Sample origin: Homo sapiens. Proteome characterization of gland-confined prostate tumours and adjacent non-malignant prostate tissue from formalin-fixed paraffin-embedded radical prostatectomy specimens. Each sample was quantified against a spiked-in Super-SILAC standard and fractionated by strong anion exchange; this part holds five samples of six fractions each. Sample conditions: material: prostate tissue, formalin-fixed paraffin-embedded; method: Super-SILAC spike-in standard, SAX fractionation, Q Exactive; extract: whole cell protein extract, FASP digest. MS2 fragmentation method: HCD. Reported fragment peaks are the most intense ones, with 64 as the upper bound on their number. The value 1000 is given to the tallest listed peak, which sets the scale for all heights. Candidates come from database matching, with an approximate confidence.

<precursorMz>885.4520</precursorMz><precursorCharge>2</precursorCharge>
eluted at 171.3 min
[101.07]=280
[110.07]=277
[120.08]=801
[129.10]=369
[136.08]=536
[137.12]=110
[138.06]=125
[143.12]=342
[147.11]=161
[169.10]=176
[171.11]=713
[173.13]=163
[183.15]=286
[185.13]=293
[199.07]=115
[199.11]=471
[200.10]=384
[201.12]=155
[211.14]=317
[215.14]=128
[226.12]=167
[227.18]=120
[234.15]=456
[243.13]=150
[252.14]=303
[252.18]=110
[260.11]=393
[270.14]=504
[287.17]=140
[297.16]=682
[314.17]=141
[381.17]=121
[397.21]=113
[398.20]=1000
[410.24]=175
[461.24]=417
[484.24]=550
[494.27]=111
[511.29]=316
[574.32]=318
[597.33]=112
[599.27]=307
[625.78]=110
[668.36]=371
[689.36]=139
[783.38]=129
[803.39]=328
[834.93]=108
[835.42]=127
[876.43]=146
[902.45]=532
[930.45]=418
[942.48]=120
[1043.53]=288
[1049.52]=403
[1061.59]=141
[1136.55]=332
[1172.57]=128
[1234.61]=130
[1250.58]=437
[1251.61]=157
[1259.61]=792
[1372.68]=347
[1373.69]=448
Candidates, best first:
1. TPAQISELFDAISYSK [near certain, 99%]
Modifications: none
Calculated monoisotopic mass: 1768.8883 Da
Error: +0.6 ppm
Matched intensity: 65%
Protein match: Aminopeptidase N (ANPEP, P15144)
Taxon: Homo sapiens
Measured neutral mass: 1768.889 Da
Order not fixed by the main ion series: none
Assigned peaks: 147.11 [y1], 234.15 [y2], 397.21 [y3], 484.24 [y4], 597.33 [y5], 668.36 [y6], 783.38 [y7], 930.45 [y8], 1043.53 [y9], 1172.57 [y10], 1259.61 [y11], 1372.68 [y12], 834.93 [y15^2], 199.11 [b2], 270.14 [b3], 398.20 [b4], 511.29 [b5], 1373.69 [b13], 129.10 [y1-H2O], 252.14 [b3-H2O], 381.17 [b4-NH3], 494.27 [b5-NH3], 171.11 [a2], 876.43 [parent-H2O^2], 169.10 [int. PA], 173.13 [int. IS-CO], 185.13 [int. AI], 200.10 [int. AQ], 201.12 [int. IS], 215.14 [int. EL-CO], 243.13 [int. EL], 297.16 [int. PAQ], 410.24 [int. PAQI], 101.07 [imm. Q], 120.08 [imm. F], 136.08 [imm. Y]